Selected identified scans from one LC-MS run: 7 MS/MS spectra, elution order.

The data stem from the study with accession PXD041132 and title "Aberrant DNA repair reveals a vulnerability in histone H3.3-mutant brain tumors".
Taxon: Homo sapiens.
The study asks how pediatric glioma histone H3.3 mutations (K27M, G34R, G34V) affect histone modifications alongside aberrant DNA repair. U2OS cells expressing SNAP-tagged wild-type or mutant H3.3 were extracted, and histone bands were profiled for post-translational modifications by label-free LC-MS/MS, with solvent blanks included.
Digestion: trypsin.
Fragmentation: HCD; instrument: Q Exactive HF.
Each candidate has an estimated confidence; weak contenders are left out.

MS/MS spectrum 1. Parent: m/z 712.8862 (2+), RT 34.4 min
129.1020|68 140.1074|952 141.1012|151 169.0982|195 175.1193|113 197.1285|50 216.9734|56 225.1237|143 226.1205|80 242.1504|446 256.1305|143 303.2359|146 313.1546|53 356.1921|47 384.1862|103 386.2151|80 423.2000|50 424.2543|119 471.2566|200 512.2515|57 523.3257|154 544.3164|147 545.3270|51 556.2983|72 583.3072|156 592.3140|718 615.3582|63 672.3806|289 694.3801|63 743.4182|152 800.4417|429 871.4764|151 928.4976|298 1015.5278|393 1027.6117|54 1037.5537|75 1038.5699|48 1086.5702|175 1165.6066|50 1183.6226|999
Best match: GK[+56.0262]PASGAGAGAGAGK[+56.0262]R 0.90
Elemental formula: C59H101N21O20 | Monoisotopic mass: 1423.7532 Da | Precursor error: +3.3 ppm | Organism: Homo sapiens
Annotation:
175.1193 y1
544.3164 y5
615.3582 y6
672.3806 y7
743.4182 y8
800.4417 y9
871.4764 y10
928.4976 y11
1015.5278 y12
1086.5702 y13
1183.6226 y14
592.3140 y14++
242.1504 b2
1165.6066 y14-H2O
583.3072 y14-H2O++
225.1237 b2-NH3
141.1012 PA-CO internal
169.0982 PA internal
256.1305 PAS internal
384.1862 PASGA internal

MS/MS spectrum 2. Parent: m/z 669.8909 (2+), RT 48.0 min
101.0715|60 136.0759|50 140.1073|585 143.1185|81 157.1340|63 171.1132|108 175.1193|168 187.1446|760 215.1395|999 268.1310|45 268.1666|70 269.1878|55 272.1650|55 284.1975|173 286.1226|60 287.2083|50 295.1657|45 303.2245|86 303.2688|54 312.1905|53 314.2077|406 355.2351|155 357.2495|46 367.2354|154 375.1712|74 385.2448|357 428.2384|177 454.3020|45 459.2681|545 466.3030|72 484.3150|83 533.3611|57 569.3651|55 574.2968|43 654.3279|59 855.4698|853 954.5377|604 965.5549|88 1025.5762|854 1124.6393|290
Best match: TLVAVK[+56.0262]PDGVQR 0.90
Elemental formula: C59H103N17O18 | Monoisotopic mass: 1337.7667 Da | Precursor error: +0.4 ppm | Organism: Homo sapiens
Annotation:
175.1193 y1
459.2681 y4
574.2968 y5
855.4698 y7
428.2384 y7++
954.5377 y8
1025.5762 y9
1124.6393 y10
215.1395 b2
314.2077 b3
385.2448 b4
484.3150 b5
654.3279 y6-NH3
367.2354 b4-H2O
466.3030 b5-H2O
187.1446 a2
357.2495 a4
143.1185 VA-CO internal
171.1132 VA internal
284.1975 VK[+56.0262] internal
355.2351 AVK[+56.0262] internal
454.3020 VAVK[+56.0262] internal
101.0715 imm. Q

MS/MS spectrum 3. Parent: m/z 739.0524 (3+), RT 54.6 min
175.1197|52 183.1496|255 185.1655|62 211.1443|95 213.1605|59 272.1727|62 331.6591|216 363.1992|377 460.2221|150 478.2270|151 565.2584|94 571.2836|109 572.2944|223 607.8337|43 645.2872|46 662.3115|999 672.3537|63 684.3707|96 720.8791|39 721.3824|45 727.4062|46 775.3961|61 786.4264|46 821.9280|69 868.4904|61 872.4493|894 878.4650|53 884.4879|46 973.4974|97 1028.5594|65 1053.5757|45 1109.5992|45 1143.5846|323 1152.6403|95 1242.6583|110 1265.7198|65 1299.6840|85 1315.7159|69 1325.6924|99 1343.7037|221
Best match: SGMK[+56.0262]IGRIEDVTPIPSDSTR 0.90
Elemental formula: C93H159N27O33S | Monoisotopic mass: 2214.1314 Da | Precursor error: +1.8 ppm | Organism: Homo sapiens
Annotation:
175.1197 y1
363.1992 y3
478.2270 y4
565.2584 y5
662.3115 y6
331.6591 y6++
775.3961 y7
872.4493 y8
973.4974 y9
821.9280 y15++
878.4650 y16++
460.2221 b4
786.4264 b7
1028.5594 b9
1143.5846 b10
572.2944 b10++
1242.6583 b11
1343.7037 b12
672.3537 b12++
720.8791 b13++
645.2872 y6-NH3
1325.6924 b12-H2O
183.1496 PI-CO internal
211.1443 PI internal
721.3824 b13++ isotope

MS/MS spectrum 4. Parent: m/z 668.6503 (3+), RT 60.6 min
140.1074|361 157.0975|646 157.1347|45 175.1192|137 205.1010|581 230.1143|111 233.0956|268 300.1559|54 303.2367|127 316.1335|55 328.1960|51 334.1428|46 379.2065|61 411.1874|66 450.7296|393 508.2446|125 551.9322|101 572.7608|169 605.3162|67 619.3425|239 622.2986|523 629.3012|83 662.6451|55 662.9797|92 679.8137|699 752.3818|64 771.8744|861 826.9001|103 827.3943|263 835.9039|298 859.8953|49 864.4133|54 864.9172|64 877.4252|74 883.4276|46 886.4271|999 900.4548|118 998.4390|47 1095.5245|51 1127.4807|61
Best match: TMTQK[+56.0262]DVEDMFSRFGR 0.90
Elemental formula: C85H134N24O28S2 | Monoisotopic mass: 2002.9241 Da | Precursor error: +2.5 ppm | Organism: Homo sapiens
Annotation:
175.1192 y1
379.2065 y3
900.4548 y7
450.7296 y7++
508.2446 y8++
572.7608 y9++
622.2986 y10++
679.8137 y11++
771.8744 y12++
835.9039 y13++
886.4271 y14++
233.0956 b2
334.1428 b3
605.3162 y5-NH3
752.3818 y6-NH3
883.4276 y7-NH3
826.9001 y13-H2O++
827.3943 y13-NH3++
877.4252 y14-H2O++
316.1335 b3-H2O
629.3012 b5-NH3
205.1010 a2
662.6451 precursor-H2O+++
662.9797 precursor-NH3+++
230.1143 TQ internal
300.1559 K[+56.0262]D internal

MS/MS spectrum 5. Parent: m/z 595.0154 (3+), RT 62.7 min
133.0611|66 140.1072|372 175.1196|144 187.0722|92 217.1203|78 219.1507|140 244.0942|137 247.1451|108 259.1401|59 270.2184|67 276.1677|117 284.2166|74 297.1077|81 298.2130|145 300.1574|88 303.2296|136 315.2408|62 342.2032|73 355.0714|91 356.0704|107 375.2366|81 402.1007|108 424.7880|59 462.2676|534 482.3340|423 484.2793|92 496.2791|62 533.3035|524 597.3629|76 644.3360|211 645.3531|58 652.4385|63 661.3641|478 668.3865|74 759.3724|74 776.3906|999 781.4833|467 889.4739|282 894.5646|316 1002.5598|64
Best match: LK[+56.0262]K[+56.0262]IGELLDQASVTR 0.90
Elemental formula: C79H139N21O25 | Monoisotopic mass: 1782.0251 Da | Precursor error: -0.4 ppm | Organism: Homo sapiens
Annotation:
175.1196 y1
276.1677 y2
375.2366 y3
462.2676 y4
533.3035 y5
661.3641 y6
776.3906 y7
889.4739 y8
1002.5598 y9
298.2130 b2
482.3340 b3
652.4385 b5
781.4833 b6
894.5646 b7
259.1401 y2-NH3
644.3360 y6-NH3
270.2184 a2
187.0722 GE internal
244.0942 DQ internal
300.1574 IGE internal
342.2032 LLD internal
484.2793 K[+56.0262]IGE internal

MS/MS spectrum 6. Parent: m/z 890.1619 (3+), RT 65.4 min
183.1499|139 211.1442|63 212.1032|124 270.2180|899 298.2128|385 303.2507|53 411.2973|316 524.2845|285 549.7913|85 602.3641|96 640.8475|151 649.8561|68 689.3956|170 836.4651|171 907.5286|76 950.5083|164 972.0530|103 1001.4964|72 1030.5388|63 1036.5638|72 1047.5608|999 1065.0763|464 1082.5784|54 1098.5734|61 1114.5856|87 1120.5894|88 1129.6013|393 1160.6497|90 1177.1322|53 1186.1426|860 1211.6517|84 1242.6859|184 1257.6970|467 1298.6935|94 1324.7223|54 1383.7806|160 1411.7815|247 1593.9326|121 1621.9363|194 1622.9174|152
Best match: K[+56.0262]LLEGEESRISLPLPNFSSLNLR 0.85
Elemental formula: C119H198N32O37 | Monoisotopic mass: 2667.4596 Da | Precursor error: +1.6 ppm | Organism: Homo sapiens
Annotation:
602.3641 y5
689.3956 y6
836.4651 y7
950.5083 y8
1047.5608 y9
524.2845 y9++
1160.6497 y10
1257.6970 y11
907.5286 y16++
972.0530 y17++
1036.5638 y18++
1065.0763 y19++
1129.6013 y20++
1186.1426 y21++
1242.6859 y22++
298.2128 b2
411.2973 b3
1098.5734 b9
549.7913 b9++
1211.6517 b10
1298.6935 b11
649.8561 b11++
1411.7815 b12
1621.9363 b14
1030.5388 y9-NH3
1120.5894 y20-H2O++
1177.1322 y21-H2O++
640.8475 b11-H2O++
270.2180 a2
1383.7806 a12
1593.9326 a14
183.1499 LP-CO internal
211.1442 LP internal
212.1032 PN internal

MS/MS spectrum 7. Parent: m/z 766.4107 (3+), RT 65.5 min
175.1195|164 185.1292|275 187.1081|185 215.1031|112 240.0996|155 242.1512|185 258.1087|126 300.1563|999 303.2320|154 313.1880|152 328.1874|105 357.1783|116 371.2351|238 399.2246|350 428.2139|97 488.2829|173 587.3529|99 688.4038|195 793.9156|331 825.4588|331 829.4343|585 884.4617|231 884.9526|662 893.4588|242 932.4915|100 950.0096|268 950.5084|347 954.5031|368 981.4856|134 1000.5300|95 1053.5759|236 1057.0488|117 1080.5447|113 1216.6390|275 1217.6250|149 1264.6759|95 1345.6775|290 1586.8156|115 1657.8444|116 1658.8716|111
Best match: ALDVIQAGK[+56.0262]EYVEHTVK[+56.0262]ER 0.90
Elemental formula: C102H165N27O33 | Monoisotopic mass: 2296.2063 Da | Precursor error: +1.7 ppm | Organism: Homo sapiens
Annotation:
175.1195 y1
488.2829 y3
587.3529 y4
688.4038 y5
825.4588 y6
954.5031 y7
1053.5759 y8
1216.6390 y9
1345.6775 y10
1586.8156 y12
793.9156 y12++
1657.8444 y13
829.4343 y13++
893.4588 y14++
950.0096 y15++
1057.0488 y17++
185.1292 b2
300.1563 b3
399.2246 b4
884.4617 y14-H2O++
884.9526 y14-NH3++
187.1081 DV-CO internal
215.1031 DV internal
242.1512 IQ internal
313.1880 IQA internal
328.1874 LDV internal
950.5084 y15++ isotope